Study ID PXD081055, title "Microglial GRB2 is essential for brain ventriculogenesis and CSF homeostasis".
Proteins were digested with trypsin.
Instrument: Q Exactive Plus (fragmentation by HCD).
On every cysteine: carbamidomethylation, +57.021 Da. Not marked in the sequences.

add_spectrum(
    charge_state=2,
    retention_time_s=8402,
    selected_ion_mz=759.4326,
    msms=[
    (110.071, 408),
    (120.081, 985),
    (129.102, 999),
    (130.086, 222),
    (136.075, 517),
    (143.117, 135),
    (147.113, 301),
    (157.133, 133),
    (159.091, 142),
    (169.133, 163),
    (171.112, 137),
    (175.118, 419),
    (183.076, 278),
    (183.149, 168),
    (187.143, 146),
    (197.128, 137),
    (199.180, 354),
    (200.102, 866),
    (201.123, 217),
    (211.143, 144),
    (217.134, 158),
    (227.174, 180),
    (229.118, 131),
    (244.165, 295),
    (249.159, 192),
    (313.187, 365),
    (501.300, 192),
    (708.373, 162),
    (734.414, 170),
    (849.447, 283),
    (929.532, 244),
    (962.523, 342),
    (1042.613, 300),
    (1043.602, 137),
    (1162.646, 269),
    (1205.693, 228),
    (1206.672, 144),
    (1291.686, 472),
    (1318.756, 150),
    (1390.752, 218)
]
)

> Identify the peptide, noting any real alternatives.
- AQLYIDTVIGSLPK (0.99)

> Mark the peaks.
y1-H2O 129.102; y1-NH3 130.086; immonium Y 136.075; y1 147.113; b2-NH3 183.076; b2 200.102; y2 244.165; b3 313.187; y5 501.300; y9 929.532; y10 1042.613; y12 1318.756
Probable second peptide in the scan: KVESLLDELAFVR (2+), giving y1 175.118; y6 734.414; y7 849.447; y8 962.523; y10 1162.646; y11 1291.686; y12 1390.752